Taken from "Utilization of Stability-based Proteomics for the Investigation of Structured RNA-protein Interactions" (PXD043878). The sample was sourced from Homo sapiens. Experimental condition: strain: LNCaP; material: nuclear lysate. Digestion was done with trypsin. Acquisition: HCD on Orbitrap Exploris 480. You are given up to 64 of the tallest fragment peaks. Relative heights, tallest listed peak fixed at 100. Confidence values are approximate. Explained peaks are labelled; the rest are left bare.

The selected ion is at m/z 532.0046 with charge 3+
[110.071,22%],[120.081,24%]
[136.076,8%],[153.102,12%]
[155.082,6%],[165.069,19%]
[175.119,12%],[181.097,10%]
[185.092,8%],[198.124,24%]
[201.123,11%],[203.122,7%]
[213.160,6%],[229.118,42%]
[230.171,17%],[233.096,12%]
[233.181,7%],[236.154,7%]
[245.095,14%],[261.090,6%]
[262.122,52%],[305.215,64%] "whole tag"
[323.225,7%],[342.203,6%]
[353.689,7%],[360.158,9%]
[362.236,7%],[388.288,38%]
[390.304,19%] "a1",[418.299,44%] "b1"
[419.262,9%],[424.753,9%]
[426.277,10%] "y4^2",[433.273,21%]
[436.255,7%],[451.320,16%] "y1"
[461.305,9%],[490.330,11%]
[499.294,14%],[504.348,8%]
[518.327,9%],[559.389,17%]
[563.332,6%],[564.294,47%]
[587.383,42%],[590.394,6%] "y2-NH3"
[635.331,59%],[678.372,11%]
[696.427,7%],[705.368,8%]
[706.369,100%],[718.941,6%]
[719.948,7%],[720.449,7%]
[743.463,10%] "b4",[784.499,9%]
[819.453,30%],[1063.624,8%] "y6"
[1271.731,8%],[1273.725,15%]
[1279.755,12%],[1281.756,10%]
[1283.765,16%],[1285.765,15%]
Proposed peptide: (+304.21)-LLPDMLRK(+304.21)
Confidence in the match: 0.90
Modifications: a TMTpro tag on the N-terminus and a TMTpro tag on K8
Intensity explained: 16%
Backbone bonds with an ion: 4 of 7
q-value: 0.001